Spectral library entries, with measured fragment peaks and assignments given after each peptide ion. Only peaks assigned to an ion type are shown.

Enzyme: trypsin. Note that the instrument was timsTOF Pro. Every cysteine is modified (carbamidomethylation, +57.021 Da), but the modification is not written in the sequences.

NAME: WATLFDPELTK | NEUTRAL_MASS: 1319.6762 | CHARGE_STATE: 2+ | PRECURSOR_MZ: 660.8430
Ion m/z | I(rel) (%) | label
:--- | :--- | :---
230.125 | 3 | a2
248.157 | 3 | y2
258.122 | 6 | b2
340.182 | 6 | int(PEL)
341.159 | 7 | b3-H2O
342.128 | 4 | int(DPE)
359.168 | 11 | b3
361.242 | 9 | y3
441.232 | 5 | int(PELT)
472.275 | 2 | y4-H2O
489.199 | 3 | int(FDPE)
490.285 | 2 | y4
558.795 | 3 | y10-H2O++
569.326 | 6 | y5-H2O
587.336 | 100 | y5
652.325 | 4 | parent-NH3++
702.363 | 28 | y6
849.430 | 52 | y7
942.427 | 1 | b8-H2O
962.513 | 26 | y8
1045.556 | 2 | y9-H2O
1055.522 | 2 | b9-H2O
1063.560 | 46 | y9
1116.589 | 1 | y10-H2O
1134.600 | 20 | y10
//
Est. probability: 99%

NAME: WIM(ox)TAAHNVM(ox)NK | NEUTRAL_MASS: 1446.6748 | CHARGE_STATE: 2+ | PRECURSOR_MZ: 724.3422
Ion m/z | I(rel) (%) | label
:--- | :--- | :---
272.172 | 14 | a2
408.196 | 4 | y3
447.204 | 7 | b3
507.253 | 4 | y4
631.302 | 9 | y11++
642.768 | 4 | b11-NH3++
692.344 | 44 | parent-CH4SO++
758.362 | 9 | y6
829.412 | 7 | y7
900.427 | 7 | y8
1001.478 | 14 | y9
1084.511 | 16 | y10-CH4SO
1130.511 | 7 | y10-H2O
1148.512 | 38 | y10
1447.677 | 100 | parent
//
Est. probability: 99%